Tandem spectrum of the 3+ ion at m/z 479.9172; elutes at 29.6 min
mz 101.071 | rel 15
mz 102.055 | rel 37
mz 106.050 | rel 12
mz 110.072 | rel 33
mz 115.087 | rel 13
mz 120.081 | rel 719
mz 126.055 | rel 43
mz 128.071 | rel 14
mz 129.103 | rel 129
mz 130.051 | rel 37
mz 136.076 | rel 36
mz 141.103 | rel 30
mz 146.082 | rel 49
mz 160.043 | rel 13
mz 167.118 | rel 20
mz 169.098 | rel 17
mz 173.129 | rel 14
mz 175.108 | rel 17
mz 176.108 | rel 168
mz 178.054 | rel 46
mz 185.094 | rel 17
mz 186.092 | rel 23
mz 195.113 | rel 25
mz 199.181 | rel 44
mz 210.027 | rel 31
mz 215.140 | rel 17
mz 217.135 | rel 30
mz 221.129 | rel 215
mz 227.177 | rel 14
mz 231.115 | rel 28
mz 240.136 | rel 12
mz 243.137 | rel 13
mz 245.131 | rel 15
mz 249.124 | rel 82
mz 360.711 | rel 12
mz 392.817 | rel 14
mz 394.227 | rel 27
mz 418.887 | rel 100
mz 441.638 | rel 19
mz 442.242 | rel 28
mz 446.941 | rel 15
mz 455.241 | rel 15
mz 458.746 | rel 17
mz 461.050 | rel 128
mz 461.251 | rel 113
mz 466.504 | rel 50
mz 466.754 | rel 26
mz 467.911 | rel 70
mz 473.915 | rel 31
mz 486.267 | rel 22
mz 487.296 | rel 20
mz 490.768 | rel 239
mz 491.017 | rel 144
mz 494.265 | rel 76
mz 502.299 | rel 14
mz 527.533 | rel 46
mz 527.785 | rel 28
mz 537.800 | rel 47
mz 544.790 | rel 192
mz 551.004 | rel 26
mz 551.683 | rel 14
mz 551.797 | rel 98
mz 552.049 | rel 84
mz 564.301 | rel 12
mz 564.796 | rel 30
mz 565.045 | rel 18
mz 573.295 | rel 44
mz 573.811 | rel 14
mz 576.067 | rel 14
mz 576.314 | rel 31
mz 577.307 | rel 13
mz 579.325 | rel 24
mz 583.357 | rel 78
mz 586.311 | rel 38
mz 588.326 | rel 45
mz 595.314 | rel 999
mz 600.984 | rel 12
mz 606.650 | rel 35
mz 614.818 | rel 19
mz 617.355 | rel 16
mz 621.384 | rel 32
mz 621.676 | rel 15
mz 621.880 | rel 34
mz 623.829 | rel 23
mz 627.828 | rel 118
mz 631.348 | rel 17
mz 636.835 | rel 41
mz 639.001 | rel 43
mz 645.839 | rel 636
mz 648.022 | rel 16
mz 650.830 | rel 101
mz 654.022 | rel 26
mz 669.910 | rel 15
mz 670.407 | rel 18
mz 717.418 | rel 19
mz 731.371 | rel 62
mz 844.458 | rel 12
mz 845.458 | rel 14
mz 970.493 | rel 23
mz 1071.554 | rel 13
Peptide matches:
#1 FTTTAEREIVRD - 0.99
Modified residues: none; Calculated mass: 1436.7260 Da; Precursor mass error: +2.6 ppm; Cleavages seen: 9 of 11; Order taken from the database: V10-D12
Peak annotations:
- 102.06: imm(E)
- 120.08: imm(F)
- 195.11: y3^2
- 221.13: a2
- 231.12: b2-H2O
- 243.14: y4-NH3^2
- 249.12: b2
- 394.23: y6^2
- 458.75: y7^2
- 473.92: parent-H2O^3
- 494.27: y8^2
- 502.30: y4
- 544.79: y9^2
- 586.31: y10-H2O^2
- 595.31: y10^2
- 631.35: y5
- 636.84: y11-H2O^2
- 645.84: y11^2
- 970.49: y8-NH3
- 1071.55: y9-NH3

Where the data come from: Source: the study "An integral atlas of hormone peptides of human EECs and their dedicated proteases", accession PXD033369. The sample under study is from Homo sapiens. Sample conditions: genotype: wild type. The spectra come from peptides that were not subjected to protease digestion. Spectra from Orbitrap Exploris 480.